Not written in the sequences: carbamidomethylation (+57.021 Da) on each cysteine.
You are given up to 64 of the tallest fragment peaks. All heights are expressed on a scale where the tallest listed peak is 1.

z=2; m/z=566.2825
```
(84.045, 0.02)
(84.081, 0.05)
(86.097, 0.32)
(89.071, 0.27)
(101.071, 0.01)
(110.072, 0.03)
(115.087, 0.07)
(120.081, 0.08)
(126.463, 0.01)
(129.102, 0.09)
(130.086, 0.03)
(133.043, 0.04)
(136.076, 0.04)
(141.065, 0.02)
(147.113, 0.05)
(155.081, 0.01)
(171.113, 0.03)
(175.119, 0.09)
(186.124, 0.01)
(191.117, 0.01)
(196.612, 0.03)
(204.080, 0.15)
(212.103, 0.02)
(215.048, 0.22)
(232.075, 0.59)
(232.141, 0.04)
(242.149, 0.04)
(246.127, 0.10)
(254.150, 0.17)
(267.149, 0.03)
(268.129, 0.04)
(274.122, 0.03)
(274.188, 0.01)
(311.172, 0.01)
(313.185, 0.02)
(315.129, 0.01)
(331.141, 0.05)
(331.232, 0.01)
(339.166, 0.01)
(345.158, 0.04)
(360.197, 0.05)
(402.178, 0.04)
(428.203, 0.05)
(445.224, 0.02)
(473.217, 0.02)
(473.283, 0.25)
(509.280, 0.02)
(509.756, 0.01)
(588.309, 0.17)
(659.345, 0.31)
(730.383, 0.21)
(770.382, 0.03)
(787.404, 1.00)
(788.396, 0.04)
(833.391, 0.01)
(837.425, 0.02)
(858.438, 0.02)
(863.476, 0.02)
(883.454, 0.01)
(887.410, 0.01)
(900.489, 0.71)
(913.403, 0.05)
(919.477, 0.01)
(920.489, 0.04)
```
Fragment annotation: 175.119 y1 +R; 232.141 y2 +G; 360.197 y3 +Q; 473.283 y4 +L; 588.309 y5 +D; 659.345 y6 +A; 730.383 y7 +A; 787.404 y8 +G; 900.489 y9 +L; 232.075 b2 +AC; 345.158 b3 +L; 402.178 b4 +G; 473.217 b5 +A; 770.382 y8-NH3; 883.454 y9-NH3; 204.080 a2; 445.224 a5; 171.113 LG internal; 242.149 LQ internal; 246.127 CL-CO internal; 274.122 CL internal; 313.185 LGAA internal; 315.129 GAAD internal; 331.141 CLG internal; 84.045 Q-NH3 immonium; 86.097 L/I immonium; 101.071 Q immonium; 133.043 C(cam) immonium
Possible sequences: {"ACLGAADLQGR": 0.99}
Mods: only the fixed ones
Calculated monoisotopic mass: 1130.5502 Da
Precursor mass error: +0.2 ppm
Bonds covered: 9 of 10
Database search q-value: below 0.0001
Protein match: Dynactin subunit 6 (SMACR_07118, A0A8S8ZYS1)
Protein positions: 89-99
Protein's organism: Sordaria macrospora
Neutral mass: 1130.550 Da

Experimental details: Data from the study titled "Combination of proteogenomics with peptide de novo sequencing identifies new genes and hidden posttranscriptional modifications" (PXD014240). The sample derives from Sordaria macrospora. Recorded for this sample: strain: R19027 (wild type); genotype: wild type; genome: PRJNA391581; material: mycelium; time: 7 days; medium: BMM liquid medium; method: trypsin digestion, pH 8. Digested with trypsin.